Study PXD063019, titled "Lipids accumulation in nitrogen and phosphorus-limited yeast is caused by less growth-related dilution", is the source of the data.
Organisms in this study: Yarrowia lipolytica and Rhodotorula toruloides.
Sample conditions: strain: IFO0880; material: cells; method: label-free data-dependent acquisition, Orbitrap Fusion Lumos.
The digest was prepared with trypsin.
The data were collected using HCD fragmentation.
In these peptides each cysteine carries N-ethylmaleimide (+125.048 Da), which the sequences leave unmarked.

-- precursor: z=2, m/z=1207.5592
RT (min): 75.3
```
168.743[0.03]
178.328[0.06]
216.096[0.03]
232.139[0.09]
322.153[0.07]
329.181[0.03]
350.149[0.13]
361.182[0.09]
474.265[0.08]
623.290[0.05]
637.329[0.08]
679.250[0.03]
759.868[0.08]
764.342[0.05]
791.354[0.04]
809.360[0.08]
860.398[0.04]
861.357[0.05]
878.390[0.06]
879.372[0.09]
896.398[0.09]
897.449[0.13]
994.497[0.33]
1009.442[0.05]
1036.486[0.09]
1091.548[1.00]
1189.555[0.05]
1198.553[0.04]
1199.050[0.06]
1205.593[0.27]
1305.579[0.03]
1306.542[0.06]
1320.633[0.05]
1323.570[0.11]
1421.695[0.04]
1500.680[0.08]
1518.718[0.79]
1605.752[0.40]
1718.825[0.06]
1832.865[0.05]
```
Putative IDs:
  WYMTNLSPTDNPPPYYIEGR | confident, 99%
PTMs: none
Calculated mass: 2413.1049 Da
Mass error: -0.4 ppm
Intensity explained: 89%
Bond coverage: 15 of 19
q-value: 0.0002
Species: Rhodotorula toruloides
Neutral mass: 2413.104 Da
Labelled peaks: 232.139 is y2, 361.182 is y3, 474.265 is y4, 637.329 is y5, 897.449 is y7, 994.497 is y8, 1091.548 is y9, 1205.593 is y10, 1320.633 is y11, 1421.695 is y12, 1518.718 is y13, 759.868 is y13^2+, 1605.752 is y14, 1718.825 is y15, 1832.865 is y16, 350.149 is b2, 809.360 is b6, 896.398 is b7, 1323.570 is b11, 679.250 is b5-NH3, 791.354 is b6-H2O, 878.390 is b7-H2O, 879.372 is b7-NH3, 1305.579 is b11-H2O, 1306.542 is b11-NH3, 322.153 is a2, 1198.553 is precursor-H2O^2+, 1199.050 is precursor-NH3^2+, 216.096 is int. TN, 329.181 is int. TNL